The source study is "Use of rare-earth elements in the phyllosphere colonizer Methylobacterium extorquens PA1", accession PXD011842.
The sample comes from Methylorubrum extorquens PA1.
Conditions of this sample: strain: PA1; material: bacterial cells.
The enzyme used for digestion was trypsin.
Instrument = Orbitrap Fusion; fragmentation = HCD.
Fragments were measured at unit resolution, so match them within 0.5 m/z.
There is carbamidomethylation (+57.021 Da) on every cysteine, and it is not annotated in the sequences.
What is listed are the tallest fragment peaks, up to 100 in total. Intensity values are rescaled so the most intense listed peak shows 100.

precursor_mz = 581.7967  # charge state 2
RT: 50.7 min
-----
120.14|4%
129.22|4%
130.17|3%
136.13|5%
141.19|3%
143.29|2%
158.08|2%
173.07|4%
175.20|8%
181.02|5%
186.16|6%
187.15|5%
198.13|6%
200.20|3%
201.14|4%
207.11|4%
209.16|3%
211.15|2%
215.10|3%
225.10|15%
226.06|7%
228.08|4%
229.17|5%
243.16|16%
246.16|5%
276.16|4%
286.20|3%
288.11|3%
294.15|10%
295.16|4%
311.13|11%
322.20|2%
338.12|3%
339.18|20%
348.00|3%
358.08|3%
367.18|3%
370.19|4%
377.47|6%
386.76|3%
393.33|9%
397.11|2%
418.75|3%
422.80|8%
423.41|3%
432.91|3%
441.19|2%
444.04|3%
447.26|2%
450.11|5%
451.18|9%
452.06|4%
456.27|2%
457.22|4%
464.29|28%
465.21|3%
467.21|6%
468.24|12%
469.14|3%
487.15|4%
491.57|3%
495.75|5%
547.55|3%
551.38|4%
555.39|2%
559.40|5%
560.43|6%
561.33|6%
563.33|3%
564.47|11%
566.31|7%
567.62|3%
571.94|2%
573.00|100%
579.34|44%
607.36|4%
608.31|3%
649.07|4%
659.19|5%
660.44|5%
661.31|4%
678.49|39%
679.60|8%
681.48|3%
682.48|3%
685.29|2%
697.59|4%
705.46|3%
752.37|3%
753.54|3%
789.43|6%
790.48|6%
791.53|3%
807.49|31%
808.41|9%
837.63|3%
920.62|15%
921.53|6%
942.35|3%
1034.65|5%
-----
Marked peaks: y1 (175.20) | y2 (246.16) | y3 (393.33) | y4 (464.29) | y5 (579.34) | y6 (678.49) | y7 (807.49) | y8 (920.62) | y9 (1034.65) | b2 (243.16) | y2-NH3 (229.17) | y5-H2O (561.33) | y6-H2O (660.44) | y7-H2O (789.43) | y7-NH3 (790.48) | b2-H2O (225.10) | b3-NH3 (339.18) | b4-H2O (467.21) | b4-NH3 (468.24) | b6-H2O (681.48) | a2 (215.10) | p-H2O++ (573.00) | imm(F) (120.14) | y4 13C (465.21) | b4-NH3 13C (469.14) | y6 13C (679.60) | y7-NH3 13C (791.53) | y7 13C (808.41) | y8 13C (921.53)
Best match: QNLEVDAFAR [confident]
Chemical formula: C50H79N15O17
Mass error: +0.9 ppm
Intensity explained: 60%
Bond coverage: 9 of 9
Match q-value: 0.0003
Order not fixed by the main ion series: none